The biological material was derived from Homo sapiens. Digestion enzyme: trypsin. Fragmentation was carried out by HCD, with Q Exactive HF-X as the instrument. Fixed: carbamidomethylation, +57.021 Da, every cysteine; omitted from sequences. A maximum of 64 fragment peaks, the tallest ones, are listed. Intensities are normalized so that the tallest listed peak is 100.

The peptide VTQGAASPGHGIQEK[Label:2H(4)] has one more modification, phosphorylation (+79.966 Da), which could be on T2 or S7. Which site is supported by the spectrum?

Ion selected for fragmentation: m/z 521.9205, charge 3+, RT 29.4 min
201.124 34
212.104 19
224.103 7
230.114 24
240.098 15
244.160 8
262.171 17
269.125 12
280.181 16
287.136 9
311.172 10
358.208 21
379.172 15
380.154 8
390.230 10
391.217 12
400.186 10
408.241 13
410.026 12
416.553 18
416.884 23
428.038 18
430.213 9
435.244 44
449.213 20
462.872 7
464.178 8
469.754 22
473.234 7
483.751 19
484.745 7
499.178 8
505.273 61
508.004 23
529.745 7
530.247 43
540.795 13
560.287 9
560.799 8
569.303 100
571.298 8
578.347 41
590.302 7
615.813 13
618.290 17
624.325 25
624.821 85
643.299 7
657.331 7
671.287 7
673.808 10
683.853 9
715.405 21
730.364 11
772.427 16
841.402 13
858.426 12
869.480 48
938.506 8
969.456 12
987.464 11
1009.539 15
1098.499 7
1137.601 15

S7 accounts for b2 at 201.124 and y12(2+) at 618.290, which T2 cannot do. The peptide is VTQGAAS[Phospho]PGHGIQEK[Label:2H(4)], with the modification on S7.

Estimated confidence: 99%
What each peak is: 280.181 = y2, 408.241 = y3, 578.347 = y5, 715.405 = y6, 358.208 = y6(2+), 772.427 = y7, 869.480 = y8, 435.244 = y8(2+), 618.290 = y12(2+), 201.124 = b2, 262.171 = y2-18, 390.230 = y3-18, 391.217 = y3-17, 938.506 = y9-98, 469.754 = y9-98(2+), 1009.539 = y10-98, 505.273 = y10-98(2+), 540.795 = y11-98(2+), 1137.601 = y12-98, 569.303 = y12-98(2+), 673.808 = y13-17(2+), 683.853 = y14-98(2+), 311.172 = b3-18, 473.234 = b11-98(2+), 212.104 = internal-TQ-18, 230.114 = internal-TQ, 269.125 = internal-TQG-18, 287.136 = internal-TQG